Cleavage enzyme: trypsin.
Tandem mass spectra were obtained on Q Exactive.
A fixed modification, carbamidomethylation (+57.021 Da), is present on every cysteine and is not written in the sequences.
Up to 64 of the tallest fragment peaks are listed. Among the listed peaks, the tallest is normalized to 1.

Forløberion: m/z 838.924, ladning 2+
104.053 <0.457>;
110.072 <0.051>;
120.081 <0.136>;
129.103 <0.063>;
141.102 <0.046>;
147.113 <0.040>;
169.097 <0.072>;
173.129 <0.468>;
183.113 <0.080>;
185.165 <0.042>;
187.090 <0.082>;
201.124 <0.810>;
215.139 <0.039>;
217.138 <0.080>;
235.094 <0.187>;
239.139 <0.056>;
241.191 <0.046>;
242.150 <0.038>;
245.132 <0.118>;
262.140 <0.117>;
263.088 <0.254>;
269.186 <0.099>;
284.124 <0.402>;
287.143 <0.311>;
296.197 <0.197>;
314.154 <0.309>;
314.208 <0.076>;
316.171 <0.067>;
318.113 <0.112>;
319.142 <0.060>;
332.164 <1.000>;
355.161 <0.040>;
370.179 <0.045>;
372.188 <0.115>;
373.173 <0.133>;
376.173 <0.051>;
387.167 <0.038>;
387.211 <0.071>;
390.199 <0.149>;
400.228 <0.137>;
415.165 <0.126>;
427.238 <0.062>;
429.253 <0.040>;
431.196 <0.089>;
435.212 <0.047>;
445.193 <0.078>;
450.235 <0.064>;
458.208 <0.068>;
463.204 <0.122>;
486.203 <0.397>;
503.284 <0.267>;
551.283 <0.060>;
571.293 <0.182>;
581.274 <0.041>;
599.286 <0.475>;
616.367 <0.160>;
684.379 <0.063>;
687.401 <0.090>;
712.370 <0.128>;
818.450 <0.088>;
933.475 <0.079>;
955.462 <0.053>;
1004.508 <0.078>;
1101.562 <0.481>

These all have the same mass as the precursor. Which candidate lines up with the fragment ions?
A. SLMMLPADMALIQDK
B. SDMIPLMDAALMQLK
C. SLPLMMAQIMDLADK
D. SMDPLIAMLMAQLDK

SLMMLPADMALIQDK, choice A. Ion matches (b and y): 14 for A, 1 for B, 5 for C and 4 for D.

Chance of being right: 0.99
Labelled peaks: 147.113 = y1, 262.140 = y2, 390.199 = y3, 503.284 = y4, 616.367 = y5, 687.401 = y6, 818.450 = y7, 933.475 = y8, 1004.508 = y9, 1101.562 = y10, 551.283 = y10²⁺, 201.124 = b2, 332.164 = b3, 463.204 = b4, 129.103 = y1-H2O, 372.188 = y3-H2O, 373.173 = y3-NH3, 183.113 = b2-H2O, 314.154 = b3-H2O, 445.193 = b4-H2O, 173.129 = a2, 435.212 = a4, 141.102 = int(PA-CO), 169.097 = int(PA), 217.138 = int(LM-CO), 235.094 = int(MM-CO), 242.150 = int(IQ), 245.132 = int(LM), 263.088 = int(MM), 284.124 = int(PAD), 316.171 = int(MAL), 318.113 = int(ADM), 376.173 = int(LMM), 415.165 = int(PADM), 429.253 = int(MALI), 431.196 = int(DMAL), 486.203 = int(PADMA), 599.286 = int(PADMAL), 104.053 = imm. M